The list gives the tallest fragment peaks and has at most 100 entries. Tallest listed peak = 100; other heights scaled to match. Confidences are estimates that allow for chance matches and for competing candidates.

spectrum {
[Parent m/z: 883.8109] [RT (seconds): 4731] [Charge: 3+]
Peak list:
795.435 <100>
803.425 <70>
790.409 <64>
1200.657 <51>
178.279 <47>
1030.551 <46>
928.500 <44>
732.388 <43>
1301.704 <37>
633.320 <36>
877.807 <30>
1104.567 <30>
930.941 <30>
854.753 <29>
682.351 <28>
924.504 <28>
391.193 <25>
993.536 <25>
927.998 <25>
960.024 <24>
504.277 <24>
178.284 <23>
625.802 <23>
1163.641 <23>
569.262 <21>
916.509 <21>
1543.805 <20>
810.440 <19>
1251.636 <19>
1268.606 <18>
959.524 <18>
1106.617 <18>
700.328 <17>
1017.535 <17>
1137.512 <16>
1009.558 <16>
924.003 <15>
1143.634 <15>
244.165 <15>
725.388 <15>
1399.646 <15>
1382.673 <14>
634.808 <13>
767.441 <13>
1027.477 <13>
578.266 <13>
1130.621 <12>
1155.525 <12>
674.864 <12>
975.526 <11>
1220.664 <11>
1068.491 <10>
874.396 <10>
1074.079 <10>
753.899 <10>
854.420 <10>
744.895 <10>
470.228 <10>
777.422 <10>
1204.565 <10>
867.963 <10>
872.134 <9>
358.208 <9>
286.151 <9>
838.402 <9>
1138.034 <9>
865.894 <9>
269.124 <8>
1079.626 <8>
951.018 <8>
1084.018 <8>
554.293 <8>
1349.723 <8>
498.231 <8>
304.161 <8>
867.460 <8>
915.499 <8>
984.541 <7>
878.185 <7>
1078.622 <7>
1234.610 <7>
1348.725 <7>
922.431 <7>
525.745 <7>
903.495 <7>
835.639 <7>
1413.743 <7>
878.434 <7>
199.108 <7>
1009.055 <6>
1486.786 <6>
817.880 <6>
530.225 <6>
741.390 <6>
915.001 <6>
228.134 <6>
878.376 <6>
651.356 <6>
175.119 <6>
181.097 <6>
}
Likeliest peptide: ERPDAILPTLGGQTGLNLAVELSER, confident, 99%
PTMs: none | Elemental formula: C114H193N33O39 | Monoisotopic mass: 2648.4133 Da | Precursor error: -0.9 ppm | Share of listed intensity explained: 62% | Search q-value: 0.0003 | Species: Bacillus subtilis | Stretches of unproven order: E1-R2, P3-D4, P8-T9
Assigned peaks: y1 175.119 | int PT-H2O 181.097 | int PT 199.108 | int LN 228.134 | b2-NH3 269.124 | b2 286.151 | y2 304.161 | y3 391.193 | b4 498.231 | y4 504.277 | int PTLGGQ 554.293 | b5 569.262 | y5 633.320 | y12^2+ 651.356 | b13^2+ 674.864 | b6 682.351 | b14^2+ 725.388 | y6 732.388 | b15-H2O^2+ 744.895 | b15^2+ 753.899 | a7 767.441 | b7-H2O 777.422 | b7 795.435 | y7 803.425 | b16^2+ 810.440 | b17^2+ 867.460 | b17^2+ iso1 867.963 | prec-H2O^3+ 877.807 | b18-H2O^2+ 915.001 | b18-NH3^2+ 915.499 | y8 916.509 | b18^2+ 924.003 | b18^2+ iso1 924.504 | y18^2+ 927.998 | y18^2+ iso1 928.500 | b19-NH3^2+ 951.018 | b19^2+ 959.524 | b19^2+ iso1 960.024 | b9-H2O 975.526 | y19^2+ 984.541 | b9 993.536 | b20^2+ 1009.055 | y9 1030.551 | a10 1078.622 | a10 iso1 1079.626 | b10 1106.617 | y10 1143.634 | b11 1163.641 | y11 1200.657 | b12 1220.664 | y12 1301.704 | b13 1348.725 | b13 iso1 1349.723 | y14 1486.786 | y15 1543.805

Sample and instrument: The sample was obtained from Bacillus subtilis subsp. subtilis str. 168. The sample: strain: 168; material: cells, soluble proteome; treatment: in-cell crosslinking with DSSO; extract: crosslinked peptides enriched by cation exchange and size exclusion chromatography. Digested with trypsin. Instrument: Orbitrap Fusion Lumos.